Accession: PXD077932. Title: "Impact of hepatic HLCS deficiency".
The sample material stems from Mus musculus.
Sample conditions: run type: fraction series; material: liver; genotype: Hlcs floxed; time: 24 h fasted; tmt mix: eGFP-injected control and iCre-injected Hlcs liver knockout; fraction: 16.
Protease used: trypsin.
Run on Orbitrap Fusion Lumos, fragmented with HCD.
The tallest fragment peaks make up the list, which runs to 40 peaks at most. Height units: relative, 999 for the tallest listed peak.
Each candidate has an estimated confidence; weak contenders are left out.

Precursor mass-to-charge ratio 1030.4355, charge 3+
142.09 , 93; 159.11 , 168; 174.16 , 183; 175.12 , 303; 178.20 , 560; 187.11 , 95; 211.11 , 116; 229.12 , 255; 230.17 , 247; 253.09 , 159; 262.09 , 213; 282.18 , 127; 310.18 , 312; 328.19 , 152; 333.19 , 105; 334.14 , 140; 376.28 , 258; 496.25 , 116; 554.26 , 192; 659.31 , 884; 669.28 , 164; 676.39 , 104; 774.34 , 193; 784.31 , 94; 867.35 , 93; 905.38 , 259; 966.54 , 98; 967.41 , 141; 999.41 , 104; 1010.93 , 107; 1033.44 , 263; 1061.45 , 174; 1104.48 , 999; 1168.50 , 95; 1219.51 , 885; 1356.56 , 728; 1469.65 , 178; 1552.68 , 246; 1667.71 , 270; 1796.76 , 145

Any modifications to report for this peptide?
Yes: acetylation on the N-terminus, oxidation on M4 and oxidation on M14.

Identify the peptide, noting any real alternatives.
1. [Acetyl]-VSVM[Oxidation]NTVDTSHEDM[Oxidation]IHDAQMDYYGTR (99%)

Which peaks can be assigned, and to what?
175.12	y1
333.19	y3
496.25	y4
659.31	y5
774.34	y6
905.38	y7
1033.44	y8
1104.48	y9
1219.51	y10
1356.56	y11
1469.65	y12
999.41	y16 2+
142.09	b1
229.12	b2
328.19	b3
1552.68	y13-CH4SO
1667.71	y14-CH4SO
1796.76	y15-CH4SO
967.41	y16-CH4SO 2+
211.11	b2-H2O
310.18	b3-H2O
159.11	internal SV-CO
187.11	internal SV
253.09	internal HD
262.09	internal M[Oxidation]N
334.14	internal SVM[Oxidation]

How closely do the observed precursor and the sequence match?
A theoretical m/z of 1030.4356 puts the error at -0.1 ppm.